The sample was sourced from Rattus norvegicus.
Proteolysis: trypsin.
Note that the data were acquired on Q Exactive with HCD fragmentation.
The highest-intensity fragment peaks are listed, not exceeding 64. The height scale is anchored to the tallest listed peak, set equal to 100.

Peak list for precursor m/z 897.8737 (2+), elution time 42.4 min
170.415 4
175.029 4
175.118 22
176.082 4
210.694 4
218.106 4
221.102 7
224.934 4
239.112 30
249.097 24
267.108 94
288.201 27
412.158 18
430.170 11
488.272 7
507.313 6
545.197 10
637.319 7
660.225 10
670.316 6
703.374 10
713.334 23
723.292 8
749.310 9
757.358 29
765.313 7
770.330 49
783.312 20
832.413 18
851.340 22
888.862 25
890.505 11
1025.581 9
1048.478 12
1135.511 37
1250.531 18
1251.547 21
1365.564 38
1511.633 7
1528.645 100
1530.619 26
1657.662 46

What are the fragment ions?
y1 +R (175.118), y2 +I (288.201), y6 (703.374), y7 +E (832.413), y9 +SE (1048.478), y10 +S (1135.511), y11 +D (1250.531), y12 +D (1365.564), y13 +Y (1528.645), y14 +E (1657.662), b2 +HE (267.108), b3 +Y (430.170), b4 +D (545.197), b5 +D (660.225), y13-17 (1511.633), b2-18 (249.097), b3-18 (412.158), a2 (239.112), parent-18^2 (888.862)

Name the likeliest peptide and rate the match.
HEYDDSSEEQSAEIR
P(correct): 0.99
Competing matches: none found

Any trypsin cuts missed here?
No site was missed.

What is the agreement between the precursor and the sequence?
Error in ppm: -0.7 (calculated m/z 897.8743).

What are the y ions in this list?
y1, y2, y6, y7, y9, y10, y11, y12, y13 and y14.